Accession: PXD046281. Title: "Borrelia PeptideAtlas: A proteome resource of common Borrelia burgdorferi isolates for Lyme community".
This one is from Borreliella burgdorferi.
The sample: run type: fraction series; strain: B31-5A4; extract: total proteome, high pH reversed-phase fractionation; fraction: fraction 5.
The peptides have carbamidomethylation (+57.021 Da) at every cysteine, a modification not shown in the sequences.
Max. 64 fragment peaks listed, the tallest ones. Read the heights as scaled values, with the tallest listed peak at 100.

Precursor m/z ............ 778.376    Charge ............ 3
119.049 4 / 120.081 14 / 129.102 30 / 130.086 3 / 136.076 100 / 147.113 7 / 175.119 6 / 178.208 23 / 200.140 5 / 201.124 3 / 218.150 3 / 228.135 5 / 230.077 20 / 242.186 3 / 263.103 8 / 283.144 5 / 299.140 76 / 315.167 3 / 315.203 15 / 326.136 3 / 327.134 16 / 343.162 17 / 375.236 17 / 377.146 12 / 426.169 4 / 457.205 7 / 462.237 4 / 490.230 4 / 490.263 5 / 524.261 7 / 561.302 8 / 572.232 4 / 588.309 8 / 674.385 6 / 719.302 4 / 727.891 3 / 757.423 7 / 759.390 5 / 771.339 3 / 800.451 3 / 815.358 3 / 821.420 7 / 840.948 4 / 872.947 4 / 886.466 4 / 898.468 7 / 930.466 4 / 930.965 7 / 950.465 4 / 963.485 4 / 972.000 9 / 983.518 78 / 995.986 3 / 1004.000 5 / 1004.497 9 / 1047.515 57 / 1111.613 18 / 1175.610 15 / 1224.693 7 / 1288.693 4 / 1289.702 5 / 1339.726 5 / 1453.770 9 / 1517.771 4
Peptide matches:
1) YYFDNINDIKPEM(ox)LADSIR - very high
Mods: oxidation on M13; Theoretical neutral mass: 2332.1045 Da; Matched intensity: 83%; Measured neutral mass: 2332.106 Da
Peaks accounted for:
ion	m/z
y1	175.12
y3	375.24
y4	490.26
y5	561.30
y6	674.39
y7	821.42
y8	950.47
y9	1047.52
y9^2	524.26
y10	1175.61
y10^2	588.31
y11	1288.69
y13	1517.77
y13^2	759.39
y15^2	872.95
y16^2	930.47
y17^2	1004.00
b2	327.13
y7-CH4SO	757.42
y8-CH4SO	886.47
y9-CH4SO	983.52
y10-CH4SO	1111.61
y11-CH4SO	1224.69
y12-CH4SO	1339.73
y13-CH4SO	1453.77
y15-CH4SO^2	840.95
y16-CH4SO^2	898.47
y17-CH4SO^2	972.00
a2	299.14
NI-CO internal	200.14
SI internal	201.12
NI internal	228.14
DN internal	230.08
IK internal	242.19
FD internal	263.10
DNI internal	343.16
FDN internal	377.15
YFD internal	426.17
DNIN internal	457.21
FDNI internal	490.23
Imm-F	120.08
Imm-Y	136.08
y16^2+i	930.97
y17^2+i	1004.50
y11+i	1289.70